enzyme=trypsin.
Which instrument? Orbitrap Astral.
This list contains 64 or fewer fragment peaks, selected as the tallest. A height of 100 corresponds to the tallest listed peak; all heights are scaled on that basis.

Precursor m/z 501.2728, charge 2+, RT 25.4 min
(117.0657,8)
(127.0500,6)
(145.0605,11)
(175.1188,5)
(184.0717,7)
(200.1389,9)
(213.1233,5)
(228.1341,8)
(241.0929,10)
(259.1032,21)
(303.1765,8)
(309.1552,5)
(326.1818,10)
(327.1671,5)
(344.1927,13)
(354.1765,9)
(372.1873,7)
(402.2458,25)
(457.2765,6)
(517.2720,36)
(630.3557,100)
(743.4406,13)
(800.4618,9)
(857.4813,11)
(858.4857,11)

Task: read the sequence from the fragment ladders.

The precursor at m/z 501.2728, charge 2+, has a neutral mass of 1000.531 Da.

From the C-terminus, the y series, with water plus one proton (19.018) as its origin:
y1 175.1188: +156.1010 = R
y2 303.1765: +128.0577 = Q
y3 402.2458: +99.0693 = V
y4 517.2720: +115.0262 = D
y5 630.3557: +113.0837 = L/I
y6 743.4406: +113.0849 = L/I
y7 800.4618: +57.0212 = G
y8 857.4813: +57.0195 = G
Intact peptide (MH+) less the final y ion: 144.06 = a gap, perhaps G + S

b ladder, read from the N-terminal end, beginning with a proton (1.007):
b2 145.0605: +144.0532 = a gap, perhaps G + S
b? 259.1032: +114.0427 = maybe N, or G + G
b? 372.1873: +113.0841 = L/I

Combined: <144.0532>GGLLDVQR. These steps give only the mass of each gap. L is written for L/I.

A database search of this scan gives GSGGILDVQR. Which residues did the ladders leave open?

GS weighs 144.053, for the gap of 144.0532.
Whole peptide: calculated 1000.530 Da, measured 1000.531.

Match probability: 0.99
Identified fragments: a2 at 117.0657, b2-H2O at 127.0500, b2 at 145.0605, y1 at 175.1188, b3-H2O at 184.0717, VQ-CO internal at 200.1389, VQ internal at 228.1341, b4-H2O at 241.0929, b4 at 259.1032, y2 at 303.1765, a5 at 344.1927, b5-H2O at 354.1765, b5 at 372.1873, y3 at 402.2458, y4 at 517.2720, y5 at 630.3557, y6 at 743.4406, y7 at 800.4618, y8 at 857.4813, y8 isotope at 858.4857